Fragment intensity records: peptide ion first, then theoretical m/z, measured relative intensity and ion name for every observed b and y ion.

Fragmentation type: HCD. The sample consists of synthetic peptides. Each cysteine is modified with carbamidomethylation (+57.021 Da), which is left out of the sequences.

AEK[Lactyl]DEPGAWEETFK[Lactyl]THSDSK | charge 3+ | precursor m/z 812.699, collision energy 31
896.413: 100 [y15^2+]
234.145: 85 [y2]
201.087: 63 [b2]
401.203: 54 [b3]
147.113: 42 [y1]
674.310: 41 [y6]
1021.495: 36 [y8]
874.427: 32 [y7]
516.230: 31 [b4]
349.172: 27 [y3]
1118.506: 24 [y18^2+]
436.204: 22 [y4]
1380.628: 18 [y11]
1251.585: 16 [y10]
573.263: 13 [y5]
1018.448: 12 [y17^2+]
847.886: 11 [y14^2+]
645.273: 11 [b5]
799.347: 10 [b7]
1122.543: 9 [y9]
593.257: 9 [b10^2+]
960.934: 8 [y16^2+]
1566.707: 7 [y12]
175.090: 5 [y3^2+]
1056.463: 5 [b9]
1694.766: 5 [y14]
781.836: 4 [b13^2+]
528.735: 3 [b9^2+]
1044.463: 3 [b17^2+]
626.296: 2 [y10^2+]
437.717: 2 [y7^2+]
400.177: 2 [b7^2+]
783.857: 2 [y12^2+]
1791.818: 2 [y15]

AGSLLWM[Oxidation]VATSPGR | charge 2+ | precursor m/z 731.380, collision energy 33
1020.493: 100 [y9]
687.378: 84 [y7]
588.310: 82 [y6]
834.414: 75 [y8]
517.273: 48 [y5]
416.225: 45 [y4]
1133.566: 40 [b11]
1133.577: 40 [y10]
175.119: 40 [y1]
329.193: 33 [y3]
216.098: 32 [b3]
442.266: 17 [b5]
329.182: 16 [b4]
628.345: 13 [b6]
775.381: 11 [b7]
510.750: 6 [y9^2+]
129.066: 4 [b2]

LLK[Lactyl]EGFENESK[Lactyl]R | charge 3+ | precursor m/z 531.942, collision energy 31
175.119: 100 [y1]
462.267: 89 [y3]
705.353: 87 [y5]
375.235: 56 [y2]
591.310: 54 [y4]
445.237: 24 [b7^2+]
427.292: 21 [b3]
834.395: 20 [y6]
556.334: 18 [b4]
613.356: 17 [b5]
760.424: 16 [b6]
889.467: 14 [b7]
353.180: 13 [y5^2+]
307.181: 8 [b5^2+]
227.175: 8 [b2]
231.637: 5 [y3^2+]
296.158: 5 [y4^2+]
584.267: 3 [y9^2+]
1038.485: 1 [y8]
684.326: 1 [y10^2+]
1132.552: 1 [b9]
1167.528: 1 [y9]

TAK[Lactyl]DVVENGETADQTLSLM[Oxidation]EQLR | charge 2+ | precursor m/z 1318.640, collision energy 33
488.235: 100 [b4]
892.456: 79 [y7]
175.119: 56 [y1]
373.208: 45 [b3]
587.304: 45 [b5]
692.340: 44 [y5]
416.262: 39 [y3]
1234.646: 39 [y10]
1349.673: 36 [y11]
545.304: 32 [y4]
1521.758: 30 [y13]
1106.587: 30 [y9]
1005.540: 30 [y8]
1420.710: 27 [y12]
1707.822: 26 [y15]
805.424: 21 [y6]
173.092: 16 [b2]

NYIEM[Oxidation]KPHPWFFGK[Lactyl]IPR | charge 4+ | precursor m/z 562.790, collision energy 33
272.172: 100 [y2]
642.393: 78 [y5]
385.256: 50 [y3]
175.119: 36 [y1]
278.114: 31 [b2]
585.372: 23 [y4]
789.462: 20 [y6]
391.198: 19 [b3]
936.530: 11 [y7]
730.345: 10 [b11^2+]
1029.482: 9 [b8]
832.390: 6 [b13^2+]
136.589: 6 [y2^2+]
656.811: 6 [b10^2+]
1219.662: 6 [y9]
293.190: 5 [y4^2+]
395.235: 4 [y6^2+]
610.335: 3 [y9^2+]
520.240: 3 [b4]
321.700: 3 [y5^2+]
929.477: 2 [y14^2+]
657.682: 2 [y15^3+]
667.276: 2 [b5]
1663.773: 2 [b13]
864.956: 2 [y13^2+]
803.879: 2 [b12^2+]
795.371: 2 [b6]

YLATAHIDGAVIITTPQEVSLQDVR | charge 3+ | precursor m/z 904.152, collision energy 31
1170.611: 100 [y10]
1112.573: 65 [b11]
274.187: 48 [y2]
1225.658: 35 [b12]
175.119: 28 [y1]
585.809: 25 [y10^2+]
1013.505: 24 [b10]
717.389: 24 [y6]
945.500: 18 [y8]
816.457: 15 [y7]
517.273: 14 [y4]
556.790: 13 [b11^2+]
1372.707: 12 [y12]
630.357: 12 [y5]
1271.659: 11 [y11]
770.420: 8 [b7]
277.155: 8 [b2]
1073.559: 7 [y9]
657.336: 7 [b6]
1338.742: 7 [b13]
942.468: 4 [b9]
885.446: 4 [b8]
636.333: 3 [y11^2+]
613.332: 3 [b12^2+]
1097.591: 3 [b21^2+]
720.398: 3 [b14^2+]
449.239: 3 [b4]
348.192: 3 [b3]
1161.621: 2 [b22^2+]
507.256: 2 [b10^2+]
1439.789: 2 [b14]
1485.791: 2 [y13]
315.682: 2 [y5^2+]
1217.651: 1 [y23^2+]
259.140: 1 [y4^2+]
195.111: 1 [y3^2+]
997.533: 1 [b19^2+]
1274.193: 1 [y24^2+]
913.505: 1 [y17^2+]

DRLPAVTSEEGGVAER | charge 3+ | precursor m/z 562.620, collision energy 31
588.310: 100 [y6]
175.119: 72 [y1]
717.353: 67 [y7]
553.309: 60 [b5]
652.378: 56 [b6]
375.199: 43 [y3]
531.289: 30 [y5]
969.500: 27 [b9]
753.425: 25 [b7]
933.427: 24 [y9]
846.395: 23 [y8]
840.457: 22 [b8]
304.162: 20 [y2]
377.216: 17 [b7^2+]
385.219: 15 [b3]
474.267: 11 [y4]
326.692: 9 [b6^2+]
1034.475: 6 [y10]
549.775: 6 [b10^2+]
272.135: 5 [b2]
1212.585: 5 [b12]
188.103: 5 [y3^2+]
656.331: 4 [b13^2+]
517.741: 3 [y10^2+]
1311.654: 2 [b13]
420.732: 1 [b8^2+]
237.637: 1 [y4^2+]
423.701: 1 [y8^2+]
691.849: 1 [b14^2+]
1098.543: 1 [b10]
485.254: 1 [b9^2+]

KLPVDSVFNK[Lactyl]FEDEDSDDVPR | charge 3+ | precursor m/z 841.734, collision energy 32
272.172: 100 [y2]
175.119: 90 [y1]
803.353: 66 [y7]
688.326: 57 [y6]
1176.465: 57 [y10]
371.240: 56 [y3]
1047.422: 53 [y9]
486.267: 39 [y4]
640.366: 32 [b6]
739.435: 31 [b7]
1000.546: 30 [b9]
932.396: 30 [y8]
600.835: 24 [b10^2+]
1200.662: 19 [b10]
1323.534: 17 [y11]
242.186: 16 [b2]
886.503: 11 [b8]
553.334: 10 [b5]
438.307: 10 [b4]
918.439: 5 [b15^2+]
796.404: 4 [b13^2+]
1043.448: 4 [y17^2+]
762.328: 3 [y12^2+]
1076.981: 2 [b18^2+]
1347.731: 2 [b11]
186.124: 1 [y3^2+]
738.890: 1 [b12^2+]
1476.773: 1 [b12]

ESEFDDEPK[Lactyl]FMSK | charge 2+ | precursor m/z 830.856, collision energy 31
809.423: 100 [y6]
512.254: 44 [y4]
234.145: 40 [y2]
1168.519: 39 [y9]
365.185: 34 [y3]
1053.492: 27 [y8]
1315.588: 27 [y10]
346.124: 24 [b3]
147.113: 20 [y1]
217.082: 19 [b2]
938.465: 15 [y7]
405.215: 7 [y6^2+]
712.370: 7 [y5]
1444.630: 3 [y11]
493.193: 1 [b4]
1531.662: 1 [y12]
608.220: 1 [b5]
1296.527: 1 [b10]
852.289: 1 [b7]
723.247: 1 [b6]
575.233: 1 [b9^2+]

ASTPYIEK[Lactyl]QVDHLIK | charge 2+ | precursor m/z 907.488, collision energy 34
1181.652: 100 [y9]
777.930: 81 [y12^2+]
1294.737: 74 [y10]
1052.610: 63 [y8]
510.340: 53 [y4]
1554.853: 52 [y12]
852.494: 44 [y7]
147.113: 34 [y1]
625.367: 32 [y5]
1457.800: 29 [y11]
260.197: 24 [y2]
373.281: 22 [y3]
724.435: 22 [y6]
647.872: 18 [y10^2+]
828.454: 10 [y13^2+]
357.177: 9 [b4]
729.404: 8 [y11^2+]
159.076: 8 [b2]
526.809: 6 [y8^2+]
520.240: 6 [b5]

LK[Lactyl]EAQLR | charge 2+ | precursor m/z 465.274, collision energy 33
616.341: 100 [y5]
816.457: 45 [y6]
487.299: 32 [y4]
175.119: 15 [y1]
314.207: 11 [b2]
408.732: 8 [y6^2+]
416.262: 5 [y3]
288.203: 4 [y2]
443.250: 3 [b3]
642.346: 2 [b5]
514.287: 1 [b4]
378.219: 1 [b6^2+]

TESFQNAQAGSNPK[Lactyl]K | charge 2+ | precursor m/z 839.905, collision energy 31
444.282: 100 [y3]
773.415: 79 [y7]
702.378: 76 [y6]
1086.554: 75 [y10]
231.098: 49 [b2]
972.511: 41 [y9]
901.474: 33 [y8]
1214.612: 31 [y11]
147.113: 29 [y1]
318.130: 23 [b3]
347.229: 14 [y2]
1361.681: 14 [y12]
645.357: 12 [y5]
778.337: 11 [b7]
558.325: 10 [y4]
1448.713: 7 [y13]
707.299: 6 [b6]
465.198: 4 [b4]
766.852: 2 [b14^2+]
593.257: 2 [b5]